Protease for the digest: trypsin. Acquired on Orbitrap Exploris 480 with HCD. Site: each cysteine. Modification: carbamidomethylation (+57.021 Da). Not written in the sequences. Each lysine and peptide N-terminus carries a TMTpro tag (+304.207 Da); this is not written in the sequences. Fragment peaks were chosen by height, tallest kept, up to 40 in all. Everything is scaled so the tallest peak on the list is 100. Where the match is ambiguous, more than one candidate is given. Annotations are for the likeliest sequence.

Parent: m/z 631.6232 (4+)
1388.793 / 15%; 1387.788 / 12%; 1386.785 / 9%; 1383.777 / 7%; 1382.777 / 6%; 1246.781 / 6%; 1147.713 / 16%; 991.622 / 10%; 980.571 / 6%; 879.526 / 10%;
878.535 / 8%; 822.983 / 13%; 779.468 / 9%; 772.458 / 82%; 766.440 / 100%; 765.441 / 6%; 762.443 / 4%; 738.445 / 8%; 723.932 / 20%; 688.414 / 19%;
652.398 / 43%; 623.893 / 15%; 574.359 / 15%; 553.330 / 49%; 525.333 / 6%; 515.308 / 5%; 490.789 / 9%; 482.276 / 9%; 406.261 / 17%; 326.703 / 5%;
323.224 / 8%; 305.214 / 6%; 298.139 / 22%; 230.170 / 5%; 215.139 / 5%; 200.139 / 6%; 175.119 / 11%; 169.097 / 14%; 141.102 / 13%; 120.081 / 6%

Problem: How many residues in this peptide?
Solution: 18 residues long.

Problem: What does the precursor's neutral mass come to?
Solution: Computed: 2522.464 Da. Method: (m/z − 1.00728) × 4.

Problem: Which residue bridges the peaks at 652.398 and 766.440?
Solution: Difference 114.042, in line with asparagine (N) (residue mass 114.043).

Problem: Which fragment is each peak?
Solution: 175.119 is y1 +R | 779.468 is y4 +GKD | 878.535 is y5 +V | 991.622 is y6 +L | 1147.713 is y8 +GV | 574.359 is y8++ | 1246.781 is y9 +V | 623.893 is y9++ | 688.414 is y10++ +E | 723.932 is y11++ +A | 772.458 is y12++ +P | 515.308 is y12+++ | 822.983 is y13++ +T | 406.261 is b1 +T | 553.330 is b2 +F | 652.398 is b3 +V | 766.440 is b4 +N | 879.526 is b5 +I | 980.571 is b6 +T | 762.443 is y4-NH3 | 525.333 is a2 | 738.445 is a4 | 141.102 is internal PA-CO | 169.097 is internal PA | 215.139 is internal IT | 298.139 is internal PAE | 120.081 is imm F | 305.214 is cleaved tag

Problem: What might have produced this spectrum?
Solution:
1) TFVNITPAEVGVLVGKDR [secure]

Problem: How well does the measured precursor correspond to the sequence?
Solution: m/z calculated: 631.6252. Resulting error: -3.2 ppm.

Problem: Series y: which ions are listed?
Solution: y1, y4, y5, y6, y8, y9, y10, y11, y12 and y13.